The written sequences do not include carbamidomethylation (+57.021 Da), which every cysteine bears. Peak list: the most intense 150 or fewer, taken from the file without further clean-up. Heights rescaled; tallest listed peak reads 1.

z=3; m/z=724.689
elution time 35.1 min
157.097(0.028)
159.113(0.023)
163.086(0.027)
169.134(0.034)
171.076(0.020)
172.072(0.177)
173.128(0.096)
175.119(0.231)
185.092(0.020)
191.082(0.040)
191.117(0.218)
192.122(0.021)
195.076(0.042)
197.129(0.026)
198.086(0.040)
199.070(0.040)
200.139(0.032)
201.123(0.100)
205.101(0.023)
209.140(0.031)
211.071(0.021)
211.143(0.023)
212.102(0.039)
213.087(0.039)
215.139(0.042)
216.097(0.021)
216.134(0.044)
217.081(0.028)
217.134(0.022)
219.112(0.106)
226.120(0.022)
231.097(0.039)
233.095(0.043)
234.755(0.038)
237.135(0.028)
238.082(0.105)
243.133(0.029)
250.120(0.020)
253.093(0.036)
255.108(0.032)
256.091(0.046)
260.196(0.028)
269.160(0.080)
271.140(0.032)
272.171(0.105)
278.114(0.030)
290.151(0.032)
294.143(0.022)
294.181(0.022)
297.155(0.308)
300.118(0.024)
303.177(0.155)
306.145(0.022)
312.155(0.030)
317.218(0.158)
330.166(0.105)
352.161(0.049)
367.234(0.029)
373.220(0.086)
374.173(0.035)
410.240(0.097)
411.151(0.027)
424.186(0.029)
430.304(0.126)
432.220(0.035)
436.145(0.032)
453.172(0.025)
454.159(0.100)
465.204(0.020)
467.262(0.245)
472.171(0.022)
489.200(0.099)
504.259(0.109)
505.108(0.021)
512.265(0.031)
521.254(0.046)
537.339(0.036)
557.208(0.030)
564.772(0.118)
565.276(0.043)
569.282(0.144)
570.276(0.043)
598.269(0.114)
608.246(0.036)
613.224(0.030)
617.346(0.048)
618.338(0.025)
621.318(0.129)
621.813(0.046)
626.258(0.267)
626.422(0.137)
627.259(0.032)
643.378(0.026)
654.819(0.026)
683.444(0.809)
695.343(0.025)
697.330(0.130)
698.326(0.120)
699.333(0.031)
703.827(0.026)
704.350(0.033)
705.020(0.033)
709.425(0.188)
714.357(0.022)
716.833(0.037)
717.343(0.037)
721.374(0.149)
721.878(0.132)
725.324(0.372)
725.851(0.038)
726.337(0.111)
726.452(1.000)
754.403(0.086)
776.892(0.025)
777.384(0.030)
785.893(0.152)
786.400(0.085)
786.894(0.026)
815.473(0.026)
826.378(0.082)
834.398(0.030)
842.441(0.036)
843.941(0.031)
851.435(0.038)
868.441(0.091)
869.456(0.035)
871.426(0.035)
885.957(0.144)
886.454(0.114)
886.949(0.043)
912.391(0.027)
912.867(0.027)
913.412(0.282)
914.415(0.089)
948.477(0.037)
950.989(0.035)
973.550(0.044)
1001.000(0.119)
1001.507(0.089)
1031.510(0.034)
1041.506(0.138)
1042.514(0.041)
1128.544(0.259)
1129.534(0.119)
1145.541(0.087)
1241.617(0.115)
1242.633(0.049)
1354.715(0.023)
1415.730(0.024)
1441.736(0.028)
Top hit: [Carbamyl]-QTESLESLLSKSQEHEQR
Probability: 99%
Modified residues: carbamylation on the N-terminus; Molecular formula: C88H146N28O36; Calculated mass: 2171.0455 Da; Share of listed intensity explained: 30%; Bonds covered: 15 of 17; Precursor neutral mass: 2171.045 Da
Ions assigned:
ion	m/z
b1	172.072
y1	175.119
b2-H2O	255.108
b2-NH3	256.091
y2	303.177
int(ESL-H2O)	312.155
int(ESL)	330.166
a3	374.173
y3	432.220
b4-NH3	472.171
b4	489.200
y8 2+	521.254
y9 2+	564.772
y9 2+ iso1	565.276
y4	569.282
y10 2+	621.318
y12 2+	721.374
y12 2+ iso1	721.878
y13-H2O 2+	776.892
y13-NH3 2+	777.384
y13 2+	785.893
y13 2+ iso1	786.400
y6	826.378
y14 2+	842.441
y15 2+	885.957
y15 2+ iso1	886.454
y15 2+ iso2	886.949
y7	913.412
y7 iso1	914.415
y17 2+	1001.000
y17 2+ iso1	1001.507
y8	1041.506
y8 iso1	1042.514
y9	1128.544
y10	1241.617
y11	1354.715
y12	1441.736

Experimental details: Source organism: Homo sapiens. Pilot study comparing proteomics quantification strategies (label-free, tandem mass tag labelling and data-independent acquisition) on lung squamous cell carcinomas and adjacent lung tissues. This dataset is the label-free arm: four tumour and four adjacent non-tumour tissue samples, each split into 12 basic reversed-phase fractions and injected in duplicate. Sample conditions: material: lung tissue; clinical group: lung squamous cell carcinoma tumor; method: label-free LC-MS/MS, Q Exactive, basic reversed-phase fractionation; fraction: bRPLC fraction 01. Digestion was done with trypsin. Spectra were acquired by HCD fragmentation.